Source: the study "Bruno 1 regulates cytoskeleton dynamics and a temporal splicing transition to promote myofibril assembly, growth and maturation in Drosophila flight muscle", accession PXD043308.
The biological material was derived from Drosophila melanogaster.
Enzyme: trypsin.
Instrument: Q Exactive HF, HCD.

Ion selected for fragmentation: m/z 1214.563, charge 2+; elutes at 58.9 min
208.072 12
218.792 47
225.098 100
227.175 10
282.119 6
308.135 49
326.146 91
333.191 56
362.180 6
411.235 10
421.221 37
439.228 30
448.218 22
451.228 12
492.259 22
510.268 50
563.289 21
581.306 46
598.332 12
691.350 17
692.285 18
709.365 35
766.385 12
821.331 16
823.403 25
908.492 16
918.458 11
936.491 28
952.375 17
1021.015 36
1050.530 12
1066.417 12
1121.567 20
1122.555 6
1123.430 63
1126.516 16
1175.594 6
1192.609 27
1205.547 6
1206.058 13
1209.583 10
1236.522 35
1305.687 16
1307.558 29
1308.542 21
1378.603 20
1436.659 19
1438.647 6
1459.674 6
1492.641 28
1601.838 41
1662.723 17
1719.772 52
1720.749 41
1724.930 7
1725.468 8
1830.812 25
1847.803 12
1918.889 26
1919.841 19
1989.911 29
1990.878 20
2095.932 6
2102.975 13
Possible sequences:
1) SHTIAAQGGINAALGNMEEDDWK (0.99)
Molecular formula: C102H158N30O37S
Monoisotopic mass: 2427.1125 Da
Backbone bonds with an ion: 19 of 22
Taxon: Drosophila melanogaster
Measured neutral mass: 2427.111 Da
Annotation:
mz,ion
225.098,b2
308.135,b3-H2O
326.146,b3
333.191,y2
411.235,a4
421.221,b4-H2O
439.228,b4
448.218,y3
492.259,b5-H2O
510.268,b5
563.289,b6-H2O
581.306,b6
691.350,b7-H2O
692.285,y5
709.365,b7
766.385,b8
821.331,y6
823.403,b9
908.492,a10
936.491,b10
952.375,y7
1050.530,b11
1066.417,y8
1121.567,b12
1123.430,y9
1175.594,b13-NH3
1192.609,b13
1205.547,p-H2O 2+
1206.058,p-NH3 2+
1236.522,y10
1305.687,b14
1307.558,y11
1378.603,y12
1492.641,y13
1662.723,y15
1719.772,y16
1830.812,y17-NH3
1847.803,y17
1918.889,y18
1989.911,y19
2095.932,b21
2102.975,y20